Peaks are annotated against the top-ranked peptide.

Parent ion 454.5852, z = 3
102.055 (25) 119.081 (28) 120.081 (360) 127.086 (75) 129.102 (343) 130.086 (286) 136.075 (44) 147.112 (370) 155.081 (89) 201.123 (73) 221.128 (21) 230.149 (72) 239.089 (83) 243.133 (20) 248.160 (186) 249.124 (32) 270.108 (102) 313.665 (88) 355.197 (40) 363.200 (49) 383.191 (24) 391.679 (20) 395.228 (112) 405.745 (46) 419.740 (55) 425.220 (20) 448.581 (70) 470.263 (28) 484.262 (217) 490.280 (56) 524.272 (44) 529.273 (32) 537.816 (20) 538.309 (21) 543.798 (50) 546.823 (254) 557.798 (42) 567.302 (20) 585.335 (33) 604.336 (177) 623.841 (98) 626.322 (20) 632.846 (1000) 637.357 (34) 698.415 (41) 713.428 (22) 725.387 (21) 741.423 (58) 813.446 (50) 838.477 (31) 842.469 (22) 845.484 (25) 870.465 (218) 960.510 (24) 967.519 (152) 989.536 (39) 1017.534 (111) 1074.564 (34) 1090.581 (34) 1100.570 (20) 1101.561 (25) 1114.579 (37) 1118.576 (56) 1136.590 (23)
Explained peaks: 147.112 y1 +K, 248.160 y2 +T, 395.228 y3 +F, 524.272 y4 +E, 637.357 y5 +L, 490.280 y8(2+) +SRV, 546.823 y9(2+) +I, 604.336 y10(2+) +D, 632.846 y11(2+) +G, 155.081 b2 +PG, 270.108 b3 +D, 383.191 b4 +I, 626.322 b6 +SR, 313.665 b6(2+), 725.387 b7 +V, 363.200 b7(2+), 838.477 b8 +L, 419.740 b8(2+), 967.519 b9 +E, 484.262 b9(2+), 1114.579 b10 +F, 557.798 b10(2+), 129.102 y1-H2O, 130.086 y1-NH3, 230.149 y2-H2O, 537.816 y9-H2O(2+), 538.309 y9-NH3(2+), 623.841 y11-H2O(2+), 127.086 a2, 355.197 a4, 448.581 precursor-H2O(3+), 201.123 IS internal, 221.128 FT-CO internal, 243.133 LE internal, 249.124 FT internal, 102.055 imm(E), 120.081 imm(F)
Hits:
1. PGDISRVLEFTK: 99%
Modifications: none; Chemical formula: C61H100N16O19; Theoretical neutral mass: 1360.7351 Da; Error: -0.9 ppm; Share of listed intensity explained: 80%; Protein match: 11-beta-hydroxysteroid dehydrogenase type 2 (HSD11B2, P80365); Residues: 142-153; Order not fixed by the main ion series: S5-R6

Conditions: The sample under study is from Homo sapiens. Recorded for this sample: material: colorectal tissue, microdissected cells (FFPE); clinical group: normal mucosa. Protease used: trypsin. Ions fragmented via HCD.